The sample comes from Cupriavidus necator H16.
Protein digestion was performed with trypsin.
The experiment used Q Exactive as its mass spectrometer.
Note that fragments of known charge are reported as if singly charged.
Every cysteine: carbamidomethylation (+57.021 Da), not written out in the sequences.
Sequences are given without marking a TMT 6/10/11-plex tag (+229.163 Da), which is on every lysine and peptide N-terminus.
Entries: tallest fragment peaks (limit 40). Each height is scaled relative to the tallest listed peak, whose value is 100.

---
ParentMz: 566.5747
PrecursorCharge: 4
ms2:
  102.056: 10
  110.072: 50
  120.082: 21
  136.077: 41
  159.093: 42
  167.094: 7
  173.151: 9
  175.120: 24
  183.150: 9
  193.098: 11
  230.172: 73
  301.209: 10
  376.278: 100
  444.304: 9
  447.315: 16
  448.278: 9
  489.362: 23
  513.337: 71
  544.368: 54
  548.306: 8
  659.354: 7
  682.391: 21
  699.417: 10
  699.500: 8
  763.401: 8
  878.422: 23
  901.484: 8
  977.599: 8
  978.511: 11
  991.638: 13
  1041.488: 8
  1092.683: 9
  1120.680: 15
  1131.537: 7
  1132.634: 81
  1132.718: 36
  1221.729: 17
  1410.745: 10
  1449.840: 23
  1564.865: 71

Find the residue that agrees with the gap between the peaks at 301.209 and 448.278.
The two peaks differ by 147.069; this matches phenylalanine (F), residue mass 147.068.

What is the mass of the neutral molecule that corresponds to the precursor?
2262.270 Da; that is (m/z − 1.00728) times 4.

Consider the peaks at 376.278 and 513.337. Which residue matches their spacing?
gap=137.059; residue=histidine (H); residue mass=137.059

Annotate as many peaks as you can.
- immonium E, 102.056
- immonium H, 110.072
- immonium F, 120.082
- immonium W, 159.093
- cleaved tag, 230.172
- b1, 301.209
- y1, 376.278
- b2, 448.278
- y2, 513.337
- internal-VSK, 544.368
- y3-NH3, 682.391
- y3, 699.417
- b5, 991.638
- a6, 1092.683
- b6, 1120.680
- b7, 1221.729
- b9, 1449.840
- b10, 1564.865

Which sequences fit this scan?
AFVSKETIDDWHK [0.99]

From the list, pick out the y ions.
y1, y2 and y3.

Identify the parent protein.
Universal stress protein, UspA family (H16_A0533, Q0KE88), residues 63 to 75 (other genes whose proteins hold it: 1).

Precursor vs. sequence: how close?
The theoretical m/z is 566.5727, which gives an error of +3.5 ppm.

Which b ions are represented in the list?
b1, b2, b5, b6, b7, b9 and b10.